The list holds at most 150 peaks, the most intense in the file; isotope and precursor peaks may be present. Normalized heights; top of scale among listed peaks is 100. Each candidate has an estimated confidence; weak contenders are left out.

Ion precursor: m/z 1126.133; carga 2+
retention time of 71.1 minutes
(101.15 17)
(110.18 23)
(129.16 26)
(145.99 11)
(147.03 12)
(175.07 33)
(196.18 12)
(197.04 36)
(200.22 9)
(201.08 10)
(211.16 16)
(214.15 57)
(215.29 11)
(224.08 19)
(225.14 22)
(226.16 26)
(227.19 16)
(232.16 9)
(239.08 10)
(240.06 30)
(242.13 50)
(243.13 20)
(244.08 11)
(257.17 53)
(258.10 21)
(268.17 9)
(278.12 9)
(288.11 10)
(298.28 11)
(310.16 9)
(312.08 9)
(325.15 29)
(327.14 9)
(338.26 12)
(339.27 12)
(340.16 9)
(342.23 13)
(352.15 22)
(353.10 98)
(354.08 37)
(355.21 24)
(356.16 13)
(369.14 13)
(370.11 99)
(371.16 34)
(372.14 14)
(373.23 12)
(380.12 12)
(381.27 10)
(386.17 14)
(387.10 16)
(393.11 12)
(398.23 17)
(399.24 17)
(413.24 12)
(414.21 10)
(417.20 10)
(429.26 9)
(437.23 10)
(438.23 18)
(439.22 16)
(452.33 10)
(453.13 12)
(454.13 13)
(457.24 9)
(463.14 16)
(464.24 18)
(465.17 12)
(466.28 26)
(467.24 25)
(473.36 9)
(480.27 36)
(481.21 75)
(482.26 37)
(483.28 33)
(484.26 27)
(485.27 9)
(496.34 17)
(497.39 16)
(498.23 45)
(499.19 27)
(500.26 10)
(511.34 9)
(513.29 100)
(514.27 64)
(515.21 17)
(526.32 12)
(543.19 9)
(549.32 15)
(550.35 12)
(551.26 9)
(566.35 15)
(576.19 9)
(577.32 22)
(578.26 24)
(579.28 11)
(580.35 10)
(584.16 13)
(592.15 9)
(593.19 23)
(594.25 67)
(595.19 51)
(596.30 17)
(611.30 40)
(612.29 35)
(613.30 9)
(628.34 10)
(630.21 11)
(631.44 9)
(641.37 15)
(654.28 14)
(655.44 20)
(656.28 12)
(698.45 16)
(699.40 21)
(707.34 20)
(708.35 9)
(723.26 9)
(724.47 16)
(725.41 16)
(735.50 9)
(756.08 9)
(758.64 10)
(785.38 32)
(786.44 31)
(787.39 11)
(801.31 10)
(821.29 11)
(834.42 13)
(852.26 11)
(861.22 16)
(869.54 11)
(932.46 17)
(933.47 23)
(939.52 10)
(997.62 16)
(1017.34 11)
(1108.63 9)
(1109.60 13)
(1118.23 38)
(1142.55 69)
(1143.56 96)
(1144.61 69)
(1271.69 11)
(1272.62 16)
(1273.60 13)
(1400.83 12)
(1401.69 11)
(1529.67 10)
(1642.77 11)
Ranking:
1. QIQQLLQQEPLFSGKPQLR	0.99
Elemental formula: C101H167N29O29 | Theoretical neutral mass: 2250.2485 Da | Matched intensity: 34% | Neutral mass: 2250.251 Da | Stretches of unproven order: Q1-I2, P10-L11, P16-Q17
Identified fragments: y4 at 513.29, b3 at 370.11, b3-NH3 at 353.10, b4-NH3 at 481.21, y10 at 1142.55, b5-NH3 at 594.25, a2 at 214.15, b2 at 242.13, b4 at 498.23, b5 at 611.30, b4-H2O at 480.27, b3 isotope at 371.16, y1 at 175.07, y7 at 785.38, b2-NH3 at 225.14, b3-H2O at 352.15, b6-NH3 at 707.34, b2-H2O at 224.08, y3-NH3 at 399.24, y3-H2O at 398.23, y8 at 932.46, y6 at 698.45, b6 at 724.47, y5 at 641.37, b7-H2O at 834.42, b9 at 1109.60, a3 at 342.23, y11 at 1271.69, y2 at 288.11, b6-NH3 isotope at 708.35

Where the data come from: The sample was taken from Salmonella phage SPN3US. Recorded for this sample: material: cells; medium: M9CA medium with glucose. The sample was digested using trypsin. MS/MS acquired on Orbitrap Fusion Lumos. MS2 resolution: low (0.5 m/z tolerance).